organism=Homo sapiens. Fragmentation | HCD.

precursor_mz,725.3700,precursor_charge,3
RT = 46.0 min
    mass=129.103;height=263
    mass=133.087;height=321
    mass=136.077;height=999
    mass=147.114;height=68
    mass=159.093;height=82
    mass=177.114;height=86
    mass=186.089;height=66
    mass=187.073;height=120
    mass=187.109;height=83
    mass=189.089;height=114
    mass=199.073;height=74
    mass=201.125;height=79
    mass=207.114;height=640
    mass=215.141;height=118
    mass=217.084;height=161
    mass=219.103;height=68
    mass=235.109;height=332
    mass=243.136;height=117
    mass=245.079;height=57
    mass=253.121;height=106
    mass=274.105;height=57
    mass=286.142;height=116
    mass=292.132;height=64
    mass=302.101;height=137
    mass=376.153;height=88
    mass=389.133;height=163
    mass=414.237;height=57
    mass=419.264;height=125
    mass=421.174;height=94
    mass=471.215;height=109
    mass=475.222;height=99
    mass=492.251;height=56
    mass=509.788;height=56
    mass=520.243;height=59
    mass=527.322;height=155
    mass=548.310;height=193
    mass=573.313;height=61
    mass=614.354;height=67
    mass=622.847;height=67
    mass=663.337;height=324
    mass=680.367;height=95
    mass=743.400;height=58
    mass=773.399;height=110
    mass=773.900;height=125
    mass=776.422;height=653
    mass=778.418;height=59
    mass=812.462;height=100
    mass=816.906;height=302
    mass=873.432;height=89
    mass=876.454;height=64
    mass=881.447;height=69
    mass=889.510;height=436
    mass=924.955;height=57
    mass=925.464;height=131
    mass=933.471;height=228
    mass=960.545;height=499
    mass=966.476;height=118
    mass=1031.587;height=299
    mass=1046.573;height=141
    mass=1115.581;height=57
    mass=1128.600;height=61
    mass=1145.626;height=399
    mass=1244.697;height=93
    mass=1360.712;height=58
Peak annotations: 147.114: y(1), 419.264: y(4), 548.310: y(5), 663.337: y(6), 776.422: y(7), 889.510: y(8), 960.545: y(9), 1031.587: y(10), 1145.626: y(11), 573.313: y(11)²⁺, 1244.697: y(12), 622.847: y(12)²⁺, 680.367: y(13)²⁺, 773.399: y(15)²⁺, 816.906: y(16)²⁺, 881.447: y(17)²⁺, 924.955: y(18)²⁺, 129.103: y(1)-H2O, 1128.600: y(11)-NH3, 274.105: int ESG, 302.101: int GED, 389.133: int SGED, 773.900: y(15)²⁺+i
Possible identities:
  (ac)-LGLSESGEDVNAAILDESGKK (confidence 0.99)
Modified residues: acetylation on the N-terminus | Error: +6.0 ppm | Share of listed intensity explained: 45% | Precursor neutral mass: 2173.088 Da